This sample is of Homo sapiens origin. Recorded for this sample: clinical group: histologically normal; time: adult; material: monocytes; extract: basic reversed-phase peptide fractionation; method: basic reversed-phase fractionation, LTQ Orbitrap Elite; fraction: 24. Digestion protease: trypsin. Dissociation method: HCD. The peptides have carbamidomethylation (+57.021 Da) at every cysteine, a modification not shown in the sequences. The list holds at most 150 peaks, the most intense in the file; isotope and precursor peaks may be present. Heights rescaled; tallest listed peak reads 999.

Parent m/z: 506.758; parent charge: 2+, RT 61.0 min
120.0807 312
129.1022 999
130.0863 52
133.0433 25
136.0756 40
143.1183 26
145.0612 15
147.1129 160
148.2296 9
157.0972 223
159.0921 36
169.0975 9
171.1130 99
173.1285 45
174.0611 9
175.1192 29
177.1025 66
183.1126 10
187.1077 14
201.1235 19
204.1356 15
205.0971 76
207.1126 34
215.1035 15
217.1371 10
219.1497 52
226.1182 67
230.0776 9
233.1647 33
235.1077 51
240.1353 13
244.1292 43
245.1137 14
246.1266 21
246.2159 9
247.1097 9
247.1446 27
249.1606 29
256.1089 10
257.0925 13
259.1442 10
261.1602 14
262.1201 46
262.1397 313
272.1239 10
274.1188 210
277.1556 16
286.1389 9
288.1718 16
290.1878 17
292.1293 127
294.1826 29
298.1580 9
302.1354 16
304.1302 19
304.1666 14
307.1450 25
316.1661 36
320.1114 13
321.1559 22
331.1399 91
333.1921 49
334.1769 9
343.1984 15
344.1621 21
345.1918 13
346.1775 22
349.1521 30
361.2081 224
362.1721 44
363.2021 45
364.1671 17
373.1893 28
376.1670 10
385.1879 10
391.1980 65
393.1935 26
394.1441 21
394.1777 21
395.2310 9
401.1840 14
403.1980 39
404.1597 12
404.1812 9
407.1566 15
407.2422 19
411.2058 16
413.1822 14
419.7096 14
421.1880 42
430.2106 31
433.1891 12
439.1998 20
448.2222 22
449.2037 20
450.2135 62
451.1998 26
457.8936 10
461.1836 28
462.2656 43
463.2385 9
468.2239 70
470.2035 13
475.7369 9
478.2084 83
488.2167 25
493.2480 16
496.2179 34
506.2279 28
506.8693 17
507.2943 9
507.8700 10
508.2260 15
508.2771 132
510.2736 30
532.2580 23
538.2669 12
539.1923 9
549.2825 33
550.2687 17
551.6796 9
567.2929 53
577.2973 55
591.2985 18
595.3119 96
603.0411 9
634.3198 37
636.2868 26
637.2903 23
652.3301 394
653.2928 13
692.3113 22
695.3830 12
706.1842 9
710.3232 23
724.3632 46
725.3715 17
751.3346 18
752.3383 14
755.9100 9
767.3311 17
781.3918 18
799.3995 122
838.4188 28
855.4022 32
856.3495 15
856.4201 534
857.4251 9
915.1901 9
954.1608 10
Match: (+43.01)-IGFGSFVDK
How sure: 0.65
Alternative assignments: (+43.01)-LGFGSFVDK [0.35]
Neutral mass: 1011.501 Da
Identified fragments, assuming the first: Imm-F (120.0807), a1 (129.1022), y1-NH3 (130.0863), internal-GS (145.0612), y1 (147.1129), b1 (157.0972), internal-GF-CO (177.1025), internal-VD-CO (187.1077), internal-GF (205.0971), internal-SF-CO (207.1126), internal-VD (215.1035), internal-FV-CO (219.1497), internal-SF (235.1077), y2-H2O (244.1292), y2-NH3 (245.1137), y4-NH3^2 (246.1266), internal-FV (247.1446), internal-GFG (262.1201), y2 (262.1397), internal-FGS-H2O (274.1188), internal-FGS (292.1293), y5^2 (298.1580), internal-SFV-H2O (316.1661), a3 (333.1921), internal-SFV (334.1769), y3-H2O (343.1984), internal-GFGS (349.1521), y3 (361.2081), internal-FVD (362.1721), y7-H2O^2 (391.1980), y8-H2O^2 (419.7096), internal-FGSF (439.1998), internal-SFVD (449.2037), y5-H2O (577.2973), y5 (595.3119), y6-H2O (634.3198), y6 (652.3301), y7-H2O (781.3918), y7 (799.3995), y8 (856.4201), y8 13C (857.4251)